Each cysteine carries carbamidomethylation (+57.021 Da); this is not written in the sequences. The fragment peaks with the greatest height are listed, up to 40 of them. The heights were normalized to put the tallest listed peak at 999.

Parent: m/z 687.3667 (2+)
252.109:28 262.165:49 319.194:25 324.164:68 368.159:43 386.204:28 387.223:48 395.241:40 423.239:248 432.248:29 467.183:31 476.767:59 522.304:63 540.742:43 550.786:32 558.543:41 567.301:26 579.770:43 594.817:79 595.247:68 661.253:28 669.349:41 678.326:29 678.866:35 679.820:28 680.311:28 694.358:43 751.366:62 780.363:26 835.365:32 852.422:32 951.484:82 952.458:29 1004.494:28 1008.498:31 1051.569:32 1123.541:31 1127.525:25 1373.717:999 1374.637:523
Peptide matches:
- VSHVVTGGVEAYR | 90%
Modifications: none; Formula: C60H96N18O19; Calculated monoisotopic mass: 1372.7099 Da; Intensity explained: 50%; Order not fixed by the main ion series: V1-H3, G8-R13
Fragment matches: 324.164 -> b3 | 395.241 -> a4 | 423.239 -> b4 | 522.304 -> b5 | 694.358 -> y6 | 751.366 -> y7 | 852.422 -> y8 | 951.484 -> y9 | 1373.717 -> p

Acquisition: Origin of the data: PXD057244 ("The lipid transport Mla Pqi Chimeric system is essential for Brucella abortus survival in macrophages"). Sample species: Brucella abortus. Experimental condition: material: cell lysate; extract: Strep-tag affinity pull-down of MpcA (MagStrep XT beads). Proteolysis was carried out with trypsin. Instrument: timsTOF Pro.